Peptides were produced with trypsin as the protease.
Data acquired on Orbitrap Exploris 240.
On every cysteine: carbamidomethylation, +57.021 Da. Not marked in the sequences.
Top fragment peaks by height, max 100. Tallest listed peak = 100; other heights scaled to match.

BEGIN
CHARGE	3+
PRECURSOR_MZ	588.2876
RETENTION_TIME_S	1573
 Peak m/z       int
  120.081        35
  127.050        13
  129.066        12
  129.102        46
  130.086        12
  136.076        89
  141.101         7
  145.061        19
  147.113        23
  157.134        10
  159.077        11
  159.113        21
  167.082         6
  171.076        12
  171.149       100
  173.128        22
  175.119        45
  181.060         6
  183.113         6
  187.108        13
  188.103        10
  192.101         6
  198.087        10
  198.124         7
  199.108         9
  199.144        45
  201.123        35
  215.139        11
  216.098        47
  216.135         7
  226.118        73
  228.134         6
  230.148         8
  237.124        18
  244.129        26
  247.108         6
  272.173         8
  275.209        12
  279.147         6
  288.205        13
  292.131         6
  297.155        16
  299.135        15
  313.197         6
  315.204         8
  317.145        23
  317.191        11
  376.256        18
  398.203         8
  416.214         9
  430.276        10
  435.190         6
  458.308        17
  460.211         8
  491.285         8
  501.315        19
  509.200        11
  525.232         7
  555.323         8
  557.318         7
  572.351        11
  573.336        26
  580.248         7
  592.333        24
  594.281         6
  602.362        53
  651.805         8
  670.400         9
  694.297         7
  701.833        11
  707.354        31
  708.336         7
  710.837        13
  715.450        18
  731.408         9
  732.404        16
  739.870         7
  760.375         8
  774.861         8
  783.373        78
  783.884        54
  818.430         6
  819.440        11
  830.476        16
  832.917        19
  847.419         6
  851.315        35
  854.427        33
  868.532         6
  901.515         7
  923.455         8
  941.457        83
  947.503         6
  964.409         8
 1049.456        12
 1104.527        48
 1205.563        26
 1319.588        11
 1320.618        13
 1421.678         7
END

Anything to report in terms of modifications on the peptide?
No reportable modification.

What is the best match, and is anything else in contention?
GSVVTNTYSFDTDTKK, 0.99

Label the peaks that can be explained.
[(147.113, "y1"), (275.209, "y2"), (376.256, "y3"), (491.285, "y4"), (592.333, "y5"), (707.354, "y6"), (854.427, "y7"), (941.457, "y8"), (1104.527, "y9"), (1205.563, "y10"), (1319.588, "y11"), (710.837, "y12(2+)"), (760.375, "y13(2+)"), (145.061, "b2"), (244.129, "b3"), (129.102, "y1-H2O"), (130.086, "y1-NH3"), (923.455, "y8-H2O"), (594.281, "y10-H2O(2+)"), (651.805, "y11-NH3(2+)"), (701.833, "y12-H2O(2+)"), (127.050, "b2-H2O"), (226.118, "b3-H2O"), (216.135, "a3"), (299.135, "int(TNT-H2O)"), (317.145, "int(TNT)"), (416.214, "int(VTNT)"), (120.081, "Imm-F"), (136.076, "Imm-Y")]

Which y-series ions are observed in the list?
y1, y2, y3, y4, y5, y6, y7, y8, y9, y10, y11, y12 and y13.

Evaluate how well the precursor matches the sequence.
m/z calculated: 588.2880. Resulting error: -0.6 ppm.

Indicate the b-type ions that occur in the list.
b2 and b3.